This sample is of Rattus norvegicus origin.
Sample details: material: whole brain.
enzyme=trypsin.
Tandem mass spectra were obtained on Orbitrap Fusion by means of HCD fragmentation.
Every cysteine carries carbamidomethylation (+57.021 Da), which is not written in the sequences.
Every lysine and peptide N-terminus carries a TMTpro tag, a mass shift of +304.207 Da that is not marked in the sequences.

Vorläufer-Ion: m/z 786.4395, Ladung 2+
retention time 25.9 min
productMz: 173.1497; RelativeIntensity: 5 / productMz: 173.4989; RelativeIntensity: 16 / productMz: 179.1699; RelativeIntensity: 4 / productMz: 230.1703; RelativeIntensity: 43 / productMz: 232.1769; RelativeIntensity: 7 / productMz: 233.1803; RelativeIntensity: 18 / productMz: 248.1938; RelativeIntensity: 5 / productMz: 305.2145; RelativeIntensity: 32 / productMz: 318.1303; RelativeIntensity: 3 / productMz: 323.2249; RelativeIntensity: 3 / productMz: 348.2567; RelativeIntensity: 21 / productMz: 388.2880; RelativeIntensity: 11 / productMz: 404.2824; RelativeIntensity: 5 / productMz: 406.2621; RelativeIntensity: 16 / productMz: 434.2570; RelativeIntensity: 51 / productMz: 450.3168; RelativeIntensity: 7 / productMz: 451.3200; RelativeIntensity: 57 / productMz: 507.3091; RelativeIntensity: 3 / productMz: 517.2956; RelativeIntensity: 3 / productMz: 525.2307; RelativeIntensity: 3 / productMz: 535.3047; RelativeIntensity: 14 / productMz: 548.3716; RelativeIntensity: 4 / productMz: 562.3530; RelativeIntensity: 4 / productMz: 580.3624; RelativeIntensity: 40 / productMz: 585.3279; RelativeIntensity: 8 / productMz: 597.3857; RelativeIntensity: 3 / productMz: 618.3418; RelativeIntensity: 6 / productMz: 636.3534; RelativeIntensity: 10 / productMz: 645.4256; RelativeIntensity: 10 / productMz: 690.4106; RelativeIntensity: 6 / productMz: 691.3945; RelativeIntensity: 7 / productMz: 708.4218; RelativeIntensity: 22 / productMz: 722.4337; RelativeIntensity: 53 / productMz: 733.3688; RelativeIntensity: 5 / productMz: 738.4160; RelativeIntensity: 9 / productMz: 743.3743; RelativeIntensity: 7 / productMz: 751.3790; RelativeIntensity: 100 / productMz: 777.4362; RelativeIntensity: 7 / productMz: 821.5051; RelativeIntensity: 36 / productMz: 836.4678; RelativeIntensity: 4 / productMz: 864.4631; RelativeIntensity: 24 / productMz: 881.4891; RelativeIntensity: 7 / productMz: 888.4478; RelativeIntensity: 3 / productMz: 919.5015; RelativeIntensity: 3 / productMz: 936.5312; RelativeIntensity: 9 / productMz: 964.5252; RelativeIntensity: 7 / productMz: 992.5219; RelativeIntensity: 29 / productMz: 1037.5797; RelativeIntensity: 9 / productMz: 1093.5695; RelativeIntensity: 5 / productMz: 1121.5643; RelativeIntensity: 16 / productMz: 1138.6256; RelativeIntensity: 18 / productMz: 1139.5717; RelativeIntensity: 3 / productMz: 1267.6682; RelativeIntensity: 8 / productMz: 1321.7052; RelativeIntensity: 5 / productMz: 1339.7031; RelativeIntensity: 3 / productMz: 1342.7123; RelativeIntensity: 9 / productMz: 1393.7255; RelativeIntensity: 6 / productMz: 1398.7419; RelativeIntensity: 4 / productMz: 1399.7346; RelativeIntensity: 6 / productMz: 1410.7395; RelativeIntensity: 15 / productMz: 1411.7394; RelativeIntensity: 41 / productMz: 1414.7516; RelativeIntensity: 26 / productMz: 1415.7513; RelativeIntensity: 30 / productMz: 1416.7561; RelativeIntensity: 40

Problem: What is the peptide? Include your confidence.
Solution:
  ETTDLQEK | 0.99

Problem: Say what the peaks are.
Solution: 751.3790: b4; 451.3200: y1; 434.2570: b1; 580.3624: y2; 821.5051: y4; 305.2145: whole tag; 992.5219: b6; 864.4631: b5; 708.4218: y3; 1138.6256: y7; 1121.5643: b7; 406.2621: a1; 535.3047: b2; 636.3534: b3; 936.5312: y5; 1037.5797: y6; 691.3945: y3-NH3; 964.5252: a6; 777.4362: p-H2O^2; 618.3418: b3-H2O; 690.4106: y3-H2O; 733.3688: b4-H2O; 1093.5695: a7; 562.3530: y2-H2O; 836.4678: a5; 318.1303: int. TTD; 507.3091: a2; 517.2956: b2-H2O; 919.5015: y5-NH3

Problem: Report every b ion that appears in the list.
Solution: b1, b2, b3, b4, b5, b6 and b7.

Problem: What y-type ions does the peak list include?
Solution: y1, y2, y3, y4, y5, y6 and y7.

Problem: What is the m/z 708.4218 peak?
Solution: The peak at m/z 708.4218 belongs to y3, i.e. the last 3 residues (QEK), charge 1+.